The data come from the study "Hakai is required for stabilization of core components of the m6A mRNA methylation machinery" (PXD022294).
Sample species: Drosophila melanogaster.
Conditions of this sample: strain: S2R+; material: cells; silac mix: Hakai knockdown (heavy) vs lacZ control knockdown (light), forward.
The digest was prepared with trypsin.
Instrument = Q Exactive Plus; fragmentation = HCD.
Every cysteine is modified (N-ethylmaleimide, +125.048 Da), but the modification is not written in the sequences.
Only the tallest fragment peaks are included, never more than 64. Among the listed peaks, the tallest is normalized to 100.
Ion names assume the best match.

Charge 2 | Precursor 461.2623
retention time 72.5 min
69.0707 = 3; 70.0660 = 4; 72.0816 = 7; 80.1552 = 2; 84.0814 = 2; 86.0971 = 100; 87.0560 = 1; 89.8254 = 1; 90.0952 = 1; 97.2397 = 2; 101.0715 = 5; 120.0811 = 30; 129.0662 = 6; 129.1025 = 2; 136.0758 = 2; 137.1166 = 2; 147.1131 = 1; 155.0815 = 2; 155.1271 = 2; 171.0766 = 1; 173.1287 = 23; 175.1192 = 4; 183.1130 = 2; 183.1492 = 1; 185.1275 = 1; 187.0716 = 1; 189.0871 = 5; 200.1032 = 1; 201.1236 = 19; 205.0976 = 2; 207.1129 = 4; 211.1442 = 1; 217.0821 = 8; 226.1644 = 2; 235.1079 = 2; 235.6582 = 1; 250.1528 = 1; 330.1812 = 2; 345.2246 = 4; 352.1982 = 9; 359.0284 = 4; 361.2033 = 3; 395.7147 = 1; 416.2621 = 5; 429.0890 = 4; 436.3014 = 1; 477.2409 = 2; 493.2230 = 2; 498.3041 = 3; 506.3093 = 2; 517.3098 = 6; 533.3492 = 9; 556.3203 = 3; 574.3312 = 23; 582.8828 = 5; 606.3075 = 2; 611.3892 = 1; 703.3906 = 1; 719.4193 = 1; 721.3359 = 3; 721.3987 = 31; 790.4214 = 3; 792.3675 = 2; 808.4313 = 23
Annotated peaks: 86.0971: immonium L/I | 101.0715: int. AG-CO | 120.0811: immonium F | 129.0662: int. AG | 173.1287: a2 | 175.1192: y1 | 183.1130: b2-H2O | 201.1236: b2 | 205.0976: int. FG | 207.1129: int. SF-CO | 235.1079: int. SF | 250.1528: y5-H2O++ | 330.1812: b3-H2O | 345.2246: y3 | 352.1982: y7-H2O++ | 361.2033: y7++ | 395.7147: y8-H2O++ | 416.2621: y4 | 517.3098: y5 | 556.3203: y6-H2O | 574.3312: y6 | 703.3906: y7-H2O | 721.3987: y7 | 790.4214: y8-H2O | 808.4313: y8
Top candidate: ISFGTAGLR 0.99
Molecular formula: C41H68N12O12; Calculated mass: 920.5080 Da; Precursor error: +2.3 ppm; Share of listed intensity explained: 76%; Source protein: AT28824p (Pgm2a, Q86NU8); Location: 82-90; Measured neutral mass: 920.510 Da; Order taken from the database: G7-L8